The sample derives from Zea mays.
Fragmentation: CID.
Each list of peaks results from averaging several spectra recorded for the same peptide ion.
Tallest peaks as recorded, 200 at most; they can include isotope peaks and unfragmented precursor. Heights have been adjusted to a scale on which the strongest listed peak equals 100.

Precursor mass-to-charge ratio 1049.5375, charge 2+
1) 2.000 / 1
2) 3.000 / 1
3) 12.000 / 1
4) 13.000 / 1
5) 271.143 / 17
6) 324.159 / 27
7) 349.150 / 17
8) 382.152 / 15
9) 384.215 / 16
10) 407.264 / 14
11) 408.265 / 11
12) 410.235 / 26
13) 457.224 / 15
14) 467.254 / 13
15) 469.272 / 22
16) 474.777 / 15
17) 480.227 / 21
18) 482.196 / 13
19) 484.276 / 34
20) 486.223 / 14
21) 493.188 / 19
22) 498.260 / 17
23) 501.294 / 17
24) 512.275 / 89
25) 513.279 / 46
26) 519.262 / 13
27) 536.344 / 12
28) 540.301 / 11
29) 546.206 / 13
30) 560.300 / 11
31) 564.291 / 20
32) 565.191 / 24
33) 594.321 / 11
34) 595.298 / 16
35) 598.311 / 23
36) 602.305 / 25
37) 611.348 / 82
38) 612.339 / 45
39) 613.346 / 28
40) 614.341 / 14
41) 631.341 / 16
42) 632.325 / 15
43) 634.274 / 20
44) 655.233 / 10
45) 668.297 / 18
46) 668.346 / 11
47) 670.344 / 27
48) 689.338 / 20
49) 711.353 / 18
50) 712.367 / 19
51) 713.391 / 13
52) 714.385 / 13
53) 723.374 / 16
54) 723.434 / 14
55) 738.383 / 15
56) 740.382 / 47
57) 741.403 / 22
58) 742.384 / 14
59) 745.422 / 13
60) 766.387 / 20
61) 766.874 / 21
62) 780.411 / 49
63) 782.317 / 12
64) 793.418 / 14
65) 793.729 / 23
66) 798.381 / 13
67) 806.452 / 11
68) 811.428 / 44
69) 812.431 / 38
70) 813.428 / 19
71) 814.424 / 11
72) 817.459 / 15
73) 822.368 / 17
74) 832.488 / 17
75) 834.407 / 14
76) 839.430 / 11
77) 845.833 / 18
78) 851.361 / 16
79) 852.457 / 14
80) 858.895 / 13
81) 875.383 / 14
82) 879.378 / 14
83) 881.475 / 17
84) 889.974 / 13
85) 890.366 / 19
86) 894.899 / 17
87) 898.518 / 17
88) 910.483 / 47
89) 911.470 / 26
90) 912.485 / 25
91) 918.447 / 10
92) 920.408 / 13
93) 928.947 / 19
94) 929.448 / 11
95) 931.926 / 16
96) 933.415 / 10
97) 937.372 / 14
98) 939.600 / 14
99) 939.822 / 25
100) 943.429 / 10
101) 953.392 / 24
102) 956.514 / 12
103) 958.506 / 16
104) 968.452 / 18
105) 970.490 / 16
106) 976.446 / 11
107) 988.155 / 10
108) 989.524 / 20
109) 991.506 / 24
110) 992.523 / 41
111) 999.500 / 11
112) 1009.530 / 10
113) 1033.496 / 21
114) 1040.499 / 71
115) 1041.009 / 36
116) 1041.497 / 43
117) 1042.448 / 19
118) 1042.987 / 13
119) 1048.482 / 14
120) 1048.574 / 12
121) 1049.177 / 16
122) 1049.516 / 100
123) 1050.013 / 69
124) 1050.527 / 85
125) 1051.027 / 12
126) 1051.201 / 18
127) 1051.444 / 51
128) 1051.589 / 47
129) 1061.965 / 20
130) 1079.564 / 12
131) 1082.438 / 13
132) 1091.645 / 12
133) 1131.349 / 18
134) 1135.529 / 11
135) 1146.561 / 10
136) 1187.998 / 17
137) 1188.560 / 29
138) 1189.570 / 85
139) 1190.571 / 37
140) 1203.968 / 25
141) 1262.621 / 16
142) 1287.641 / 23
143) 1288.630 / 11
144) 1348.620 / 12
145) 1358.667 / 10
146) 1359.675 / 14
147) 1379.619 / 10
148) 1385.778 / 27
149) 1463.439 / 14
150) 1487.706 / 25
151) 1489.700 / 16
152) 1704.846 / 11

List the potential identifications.
* AGIAAGAVEAVFC(cam)TPFELFK (very strong, 99%)

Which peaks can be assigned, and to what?
384.215: b5, 407.264: y3, 484.276: a7, 512.275: b7, 513.279: b7 isotope, 519.262: y4-NH3, 611.348: b8, 740.382: b9, 780.411: y6, 793.418: b10-H2O, 811.428: b10, 812.431: b10 isotope, 813.428: b10 2nd isotope, 814.424: b10 3rd isotope, 881.475: y7, 910.483: b11, 920.408: y17-NH3 2+, 928.947: y17 2+, 929.448: y17 2+ isotope, 1040.499: prec-H2O 2+, 1041.009: prec-H2O 2+ isotope, 1041.497: prec-H2O 2+ 2nd isotope, 1049.516: prec 2+, 1050.013: prec 2+ isotope, 1050.527: prec 2+ 2nd isotope, 1051.027: prec 2+ 3rd isotope, 1188.560: y9, 1287.641: y10, 1288.630: y10 isotope, 1358.667: y11, 1359.675: y11 isotope, 1487.706: y12

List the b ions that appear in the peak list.
b5, b7, b8, b9, b10 and b11.

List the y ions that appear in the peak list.
y3, y6, y7, y9, y10, y11, y12 and y17.